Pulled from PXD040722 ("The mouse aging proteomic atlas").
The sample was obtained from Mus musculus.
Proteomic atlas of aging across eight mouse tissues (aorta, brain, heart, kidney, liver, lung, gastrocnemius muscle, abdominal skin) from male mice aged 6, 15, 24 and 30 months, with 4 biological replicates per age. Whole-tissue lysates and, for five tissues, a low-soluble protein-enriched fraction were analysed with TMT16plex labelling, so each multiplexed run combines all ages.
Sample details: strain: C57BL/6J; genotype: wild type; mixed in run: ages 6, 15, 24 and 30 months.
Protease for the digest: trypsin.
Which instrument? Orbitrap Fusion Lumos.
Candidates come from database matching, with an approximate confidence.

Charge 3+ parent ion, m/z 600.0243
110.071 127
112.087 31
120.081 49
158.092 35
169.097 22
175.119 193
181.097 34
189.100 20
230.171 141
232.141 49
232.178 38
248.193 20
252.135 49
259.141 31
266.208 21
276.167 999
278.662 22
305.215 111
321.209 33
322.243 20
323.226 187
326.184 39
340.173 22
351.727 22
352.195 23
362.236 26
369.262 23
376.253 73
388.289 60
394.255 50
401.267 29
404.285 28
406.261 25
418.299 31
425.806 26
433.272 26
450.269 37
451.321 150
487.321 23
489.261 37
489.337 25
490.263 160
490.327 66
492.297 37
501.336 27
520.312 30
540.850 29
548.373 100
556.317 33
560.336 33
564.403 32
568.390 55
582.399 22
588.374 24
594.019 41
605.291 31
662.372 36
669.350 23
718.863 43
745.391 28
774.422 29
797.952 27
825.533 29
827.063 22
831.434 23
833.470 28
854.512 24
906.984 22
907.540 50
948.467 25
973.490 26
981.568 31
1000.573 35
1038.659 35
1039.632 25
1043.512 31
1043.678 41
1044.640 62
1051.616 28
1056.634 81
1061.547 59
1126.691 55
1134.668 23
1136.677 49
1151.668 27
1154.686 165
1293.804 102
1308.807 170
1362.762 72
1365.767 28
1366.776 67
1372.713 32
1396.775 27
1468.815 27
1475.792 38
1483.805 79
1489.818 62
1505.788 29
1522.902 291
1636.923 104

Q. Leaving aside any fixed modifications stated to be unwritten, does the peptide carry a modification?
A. Yes, it has a TMTpro tag on the N-terminus and a TMTpro tag on K1.

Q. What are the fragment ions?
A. {"112.087": "Imm-R-NH3", "158.092": "y_1-NH3", "175.119": "y_1", "259.141": "y_2-NH3", "276.167": "y_2", "305.215": "tag ion", "369.262": "b_1²⁺", "425.806": "b_2²⁺", "490.263": "y_4", "490.327": "b_3²⁺", "540.850": "b_4²⁺", "594.019": "prec-H2O³⁺", "605.291": "y_5", "948.467": "y_8", "1061.547": "y_9", "1308.807": "b_6", "1522.902": "b_8"}

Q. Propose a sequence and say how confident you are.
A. [TMTpro]-K[TMTpro]LETLDVDTR
Certainty: 99%

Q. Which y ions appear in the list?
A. y1, y2, y4, y5, y8 and y9.

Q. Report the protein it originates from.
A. Cyclin-T2 (Ccnt2, Q7TQK0), residues 441 to 450.

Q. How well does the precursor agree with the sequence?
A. Error +1.0 ppm vs. calculated m/z 600.0237.

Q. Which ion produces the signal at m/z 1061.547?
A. m/z 1061.547 corresponds to y_9, i.e. the last 9 residues (LETLDVDTR), charge 1+.